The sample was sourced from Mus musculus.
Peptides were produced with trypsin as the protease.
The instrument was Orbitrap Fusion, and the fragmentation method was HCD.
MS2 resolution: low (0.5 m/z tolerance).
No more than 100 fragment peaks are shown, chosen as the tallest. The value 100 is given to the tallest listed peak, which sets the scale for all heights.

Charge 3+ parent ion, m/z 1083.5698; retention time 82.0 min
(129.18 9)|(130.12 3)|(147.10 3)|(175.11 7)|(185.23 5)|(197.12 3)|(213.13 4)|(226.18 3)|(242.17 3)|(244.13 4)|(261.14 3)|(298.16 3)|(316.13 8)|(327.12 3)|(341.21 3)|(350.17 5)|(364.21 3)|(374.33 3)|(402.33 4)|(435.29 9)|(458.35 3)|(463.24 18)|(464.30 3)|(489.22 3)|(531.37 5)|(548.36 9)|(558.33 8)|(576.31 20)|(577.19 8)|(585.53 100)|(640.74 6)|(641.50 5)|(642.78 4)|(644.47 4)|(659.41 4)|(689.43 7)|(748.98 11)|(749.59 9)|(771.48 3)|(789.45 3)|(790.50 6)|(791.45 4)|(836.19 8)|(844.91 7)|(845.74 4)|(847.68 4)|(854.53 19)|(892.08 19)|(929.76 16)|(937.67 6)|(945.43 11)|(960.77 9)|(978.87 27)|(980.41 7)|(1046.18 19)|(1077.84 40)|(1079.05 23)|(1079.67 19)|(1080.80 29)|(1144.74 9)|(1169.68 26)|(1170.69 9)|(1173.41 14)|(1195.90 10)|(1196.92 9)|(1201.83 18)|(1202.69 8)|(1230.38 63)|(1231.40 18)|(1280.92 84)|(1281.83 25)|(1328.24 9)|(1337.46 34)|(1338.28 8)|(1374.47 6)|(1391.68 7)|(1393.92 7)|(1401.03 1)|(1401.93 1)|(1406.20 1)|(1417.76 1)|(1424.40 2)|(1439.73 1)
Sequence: LSDFLITGGGKGSGFSLDVIDGPISQRENLR (confident)
Modifications: none
Elemental formula: C142H230N40O47
Calculated mass: 3247.6837 Da
Matched intensity: 67%
Protein: Signal-induced proliferation-associated 1-like protein 1 (Sipa1l1, Q8C0T5)
Residues: 243-273
Taxon: Mus musculus
Measured neutral mass: 3247.688 Da
Residues whose order the peaks leave open: S2-D3, G12-D18, V19-D21, G22-R27, N29-L30
Assigned peaks:
- y1, 175.11
- b3-H2O, 298.16
- b3, 316.13
- y3, 402.33
- a4, 435.29
- b4, 463.24
- b4 M+1, 464.30
- y4, 531.37
- a5, 548.36
- b5-H2O, 558.33
- b5, 576.31
- b5 M+1, 577.19
- y10 2+, 585.53
- b6, 689.43
- y13 2+, 748.98
- b7, 790.50
- b7 M+1, 791.45
- y26 3+, 892.08
- y27 3+, 929.76
- y28 3+, 978.87
- y30 3+, 1046.18
- precursor-H2O 3+, 1077.84
- y20 2+, 1080.80
- y21 2+, 1144.74
- y10, 1169.68
- y10 M+1, 1170.69
- y22 2+, 1173.41
- y23 2+, 1201.83
- y24 2+, 1230.38
- y25 2+, 1280.92
- y26-H2O 2+, 1328.24
- y26 2+, 1337.46
- y27 2+, 1393.92